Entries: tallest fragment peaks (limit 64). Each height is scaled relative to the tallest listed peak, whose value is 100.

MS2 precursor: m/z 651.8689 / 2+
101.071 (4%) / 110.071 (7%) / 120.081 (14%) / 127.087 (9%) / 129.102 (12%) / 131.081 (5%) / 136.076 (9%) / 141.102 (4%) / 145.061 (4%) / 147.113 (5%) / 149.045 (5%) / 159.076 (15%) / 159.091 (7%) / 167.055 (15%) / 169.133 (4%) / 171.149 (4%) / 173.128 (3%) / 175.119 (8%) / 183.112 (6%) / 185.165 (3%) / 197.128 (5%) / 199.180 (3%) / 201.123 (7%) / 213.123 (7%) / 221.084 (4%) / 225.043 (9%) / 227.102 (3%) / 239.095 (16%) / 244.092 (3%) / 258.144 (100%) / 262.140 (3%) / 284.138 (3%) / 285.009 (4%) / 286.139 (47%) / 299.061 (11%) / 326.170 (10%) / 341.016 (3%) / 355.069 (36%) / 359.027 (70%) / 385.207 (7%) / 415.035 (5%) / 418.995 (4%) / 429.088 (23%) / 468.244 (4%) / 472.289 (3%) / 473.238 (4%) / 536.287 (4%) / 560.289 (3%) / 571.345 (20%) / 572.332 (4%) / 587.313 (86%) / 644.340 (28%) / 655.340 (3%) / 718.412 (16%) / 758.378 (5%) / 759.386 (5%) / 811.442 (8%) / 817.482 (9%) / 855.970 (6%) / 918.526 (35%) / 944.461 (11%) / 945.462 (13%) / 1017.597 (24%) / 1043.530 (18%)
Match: D[Carbamidomethyl]LVTVFPEVVK
Match probability: 60%
Not ruled out: [Carbamidomethyl]-DLVTVFPEVVK [10%]
These differ only in where the modification sits.
Ion assignments, taking the likeliest candidate:
ion	m/z
F immonium	120.081
y1-H2O	129.102
a1	145.061
y1	147.113
a2	258.144
b2	286.139
internal PEV	326.170
b3	385.207
b4-H2O	468.244
internal VFPE	473.238
y5	571.345
y6	718.412
y7	817.482
y8	918.526
y9	1017.597

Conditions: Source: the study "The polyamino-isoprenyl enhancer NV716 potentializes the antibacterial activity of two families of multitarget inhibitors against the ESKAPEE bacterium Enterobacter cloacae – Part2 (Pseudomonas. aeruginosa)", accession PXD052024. The sample analysed here came from Pseudomonas aeruginosa BWHPSA046. Experimental condition: strain: PAO1; material: total cell lysate; extract: streptavidin enrichment of desthiobiotin-clicked proteins. Protein digestion was performed with trypsin. Spectra were acquired on Q Exactive Plus. Fragments with a clear isotope pattern were recalculated as singly charged ions.